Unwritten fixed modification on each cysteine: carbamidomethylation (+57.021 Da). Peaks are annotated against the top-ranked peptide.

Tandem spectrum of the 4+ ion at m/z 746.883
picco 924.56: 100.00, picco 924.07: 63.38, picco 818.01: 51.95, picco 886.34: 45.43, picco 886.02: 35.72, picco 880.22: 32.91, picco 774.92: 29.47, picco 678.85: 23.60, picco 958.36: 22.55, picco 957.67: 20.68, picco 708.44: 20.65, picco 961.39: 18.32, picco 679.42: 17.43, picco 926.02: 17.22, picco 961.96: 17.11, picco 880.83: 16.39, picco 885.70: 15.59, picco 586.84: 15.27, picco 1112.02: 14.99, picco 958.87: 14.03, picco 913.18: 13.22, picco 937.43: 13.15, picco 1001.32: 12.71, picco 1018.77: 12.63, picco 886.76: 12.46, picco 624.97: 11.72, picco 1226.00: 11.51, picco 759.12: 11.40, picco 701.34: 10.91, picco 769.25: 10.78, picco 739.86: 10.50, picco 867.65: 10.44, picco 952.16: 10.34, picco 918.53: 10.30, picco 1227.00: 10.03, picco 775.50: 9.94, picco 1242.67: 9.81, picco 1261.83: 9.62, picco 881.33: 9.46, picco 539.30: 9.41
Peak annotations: {"701.34": "y13²⁺", "885.70": "b16²⁺", "886.34": "y24³⁺", "924.07": "y25³⁺"}
Match: SQIEM(ox)PIDDNVVLNKGDVLQVSGDARR
Estimated confidence: 0.90
Alternative assignments: -
PTMs: oxidation on M5 | Chemical formula: C124H210N38O45S | Backbone bonds with an ion: 4 of 26 | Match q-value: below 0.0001 | Precursor neutral mass: 2983.503 Da | Order taken from the database: S1-Q2, E4-N14, K15-G16, D17-R27

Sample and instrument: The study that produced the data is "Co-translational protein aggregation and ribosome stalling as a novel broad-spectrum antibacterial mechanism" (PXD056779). This sample is of Escherichia coli origin. Sample conditions: material: cells. Enzyme: trypsin. Instrument | LTQ Orbitrap Elite. Low-resolution MS/MS; allow 0.5 m/z on fragment masses.